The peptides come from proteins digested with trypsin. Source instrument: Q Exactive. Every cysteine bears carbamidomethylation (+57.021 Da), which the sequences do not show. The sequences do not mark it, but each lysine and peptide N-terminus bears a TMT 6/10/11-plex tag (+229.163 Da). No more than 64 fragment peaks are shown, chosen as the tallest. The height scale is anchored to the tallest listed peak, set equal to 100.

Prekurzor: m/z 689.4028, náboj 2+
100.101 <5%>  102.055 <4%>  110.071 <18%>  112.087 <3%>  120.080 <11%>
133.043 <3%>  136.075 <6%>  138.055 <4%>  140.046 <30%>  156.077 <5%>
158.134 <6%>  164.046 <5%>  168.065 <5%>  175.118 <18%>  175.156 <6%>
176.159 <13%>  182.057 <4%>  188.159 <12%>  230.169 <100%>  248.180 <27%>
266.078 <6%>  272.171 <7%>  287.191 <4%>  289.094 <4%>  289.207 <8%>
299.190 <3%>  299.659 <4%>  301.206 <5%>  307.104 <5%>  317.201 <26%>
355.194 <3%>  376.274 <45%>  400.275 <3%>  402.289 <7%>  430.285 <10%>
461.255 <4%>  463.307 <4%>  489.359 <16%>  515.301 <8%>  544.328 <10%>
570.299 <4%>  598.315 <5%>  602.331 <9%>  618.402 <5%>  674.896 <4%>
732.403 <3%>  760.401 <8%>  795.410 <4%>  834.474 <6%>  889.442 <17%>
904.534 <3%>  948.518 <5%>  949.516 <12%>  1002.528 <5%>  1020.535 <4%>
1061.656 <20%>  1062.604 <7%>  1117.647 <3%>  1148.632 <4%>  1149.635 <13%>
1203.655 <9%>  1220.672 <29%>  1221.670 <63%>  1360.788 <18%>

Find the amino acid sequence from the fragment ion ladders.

From precursor m/z 689.4028 and charge 2+, the neutral mass comes to 1376.791 Da.

The y ions, taken from the C-terminus, build up from water plus a proton (19.018):
y1 376.274: +357.256 = K(+229.16)
y2 489.359: +113.085 = L/I
y3 618.402: +129.043 = E
y5 834.474: +216.072 = a gap, perhaps D + T, or E + S
y6 948.518: +114.044 = N
From the end of the y ladder to the whole peptide (MH+): 429.28 = a gap, perhaps L/I + S, or T + V, after taking off the terminal +229.16

b series from the N-terminal end, starting value H+ (1.007):
b1 317.201: +316.194 = S with the terminal +229.16
b2 430.285: +113.084 = L/I
b3 544.328: +114.043 = N
b5 760.401: +216.073 = a gap, perhaps D + T, or E + S
b6 889.442: +129.041 = E
b7 1002.528: +113.086 = L/I
Step from the final b ion to the whole peptide (MH+ - H2O): 357.26 = K(+229.16)

Partial sequence: SLN[216.073 Da]ELK. L is written for L/I.

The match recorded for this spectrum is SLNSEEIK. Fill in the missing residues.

SE accounts for the 216.073 gap (calc. 216.075).
Whole peptide: calculated 1376.792 Da, measured 1376.791.

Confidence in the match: very strong, 99%
Peak labels:
| m/z | ion |
|---|---|
| 102.055 | Imm-E |
| 230.169 | whole tag |
| 289.207 | a1 |
| 317.201 | b1 |
| 376.274 | y1 |
| 402.289 | a2 |
| 430.285 | b2 |
| 489.359 | y2 |
| 544.328 | b3 |
| 618.402 | y3 |
| 732.403 | a5 |
| 760.401 | b5 |
| 834.474 | y5 |
| 889.442 | b6 |
| 948.518 | y6 |
| 1002.528 | b7 |